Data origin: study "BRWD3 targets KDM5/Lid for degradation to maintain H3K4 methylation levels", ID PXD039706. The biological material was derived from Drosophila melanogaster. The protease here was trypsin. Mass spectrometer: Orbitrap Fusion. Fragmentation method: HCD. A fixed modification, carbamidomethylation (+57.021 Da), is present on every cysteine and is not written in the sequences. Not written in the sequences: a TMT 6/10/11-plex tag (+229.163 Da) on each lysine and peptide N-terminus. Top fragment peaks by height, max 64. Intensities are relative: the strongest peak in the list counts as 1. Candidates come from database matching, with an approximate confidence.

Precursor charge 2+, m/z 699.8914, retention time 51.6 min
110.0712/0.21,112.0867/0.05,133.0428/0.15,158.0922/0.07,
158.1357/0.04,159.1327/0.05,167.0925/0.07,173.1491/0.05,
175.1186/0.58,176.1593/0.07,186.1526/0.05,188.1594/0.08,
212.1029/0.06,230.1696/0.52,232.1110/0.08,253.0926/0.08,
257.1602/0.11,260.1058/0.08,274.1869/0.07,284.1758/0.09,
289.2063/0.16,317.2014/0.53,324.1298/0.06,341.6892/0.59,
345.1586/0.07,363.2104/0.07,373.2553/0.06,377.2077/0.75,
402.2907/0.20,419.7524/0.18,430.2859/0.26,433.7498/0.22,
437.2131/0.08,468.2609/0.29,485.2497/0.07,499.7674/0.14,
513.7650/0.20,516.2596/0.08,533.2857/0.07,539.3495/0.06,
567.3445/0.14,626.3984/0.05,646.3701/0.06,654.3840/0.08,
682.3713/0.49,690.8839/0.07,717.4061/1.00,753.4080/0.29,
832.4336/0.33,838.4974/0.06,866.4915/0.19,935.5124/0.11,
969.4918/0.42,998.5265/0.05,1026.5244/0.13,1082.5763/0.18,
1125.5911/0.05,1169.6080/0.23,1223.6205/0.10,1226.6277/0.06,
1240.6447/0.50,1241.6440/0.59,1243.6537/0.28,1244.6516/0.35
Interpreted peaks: imm(H) = 110.0712, imm(R-NH3) = 112.0867, imm(C(cam)) = 133.0428, y1-NH3 = 158.0922, y1 = 175.1186, cleaved tag = 230.1696, CV-CO internal = 232.1110, HD internal = 253.0926, y2-NH3 = 257.1602, CV internal = 260.1058, y2 = 274.1869, a1 = 289.2063, b1 = 317.2014, HDA internal = 324.1298, AIC internal = 345.1586, y3 = 373.2553, b5^2+ = 377.2077, a2 = 402.2907, b2 = 430.2859, b6^2+ = 433.7498, IHDA internal = 437.2131, y8^2+ = 485.2497, b7^2+ = 513.7650, y4-NH3 = 516.2596, y4 = 533.2857, a3 = 539.3495, b3 = 567.3445, y5 = 646.3701, b4 = 682.3713, parent-H2O^2+ = 690.8839, y6 = 717.4061, b5 = 753.4080, y7 = 832.4336, a6 = 838.4974, b6 = 866.4915, y8 = 969.4918, a7 = 998.5265, b7 = 1026.5244, y9 = 1082.5763, b8 = 1125.5911
Match: SIHDAICVVR
ID confidence: low
Not ruled out: SLHDALCVVR (low)
These differ only by I and L, which have the same mass.
Precursor neutral mass: 1397.768 Da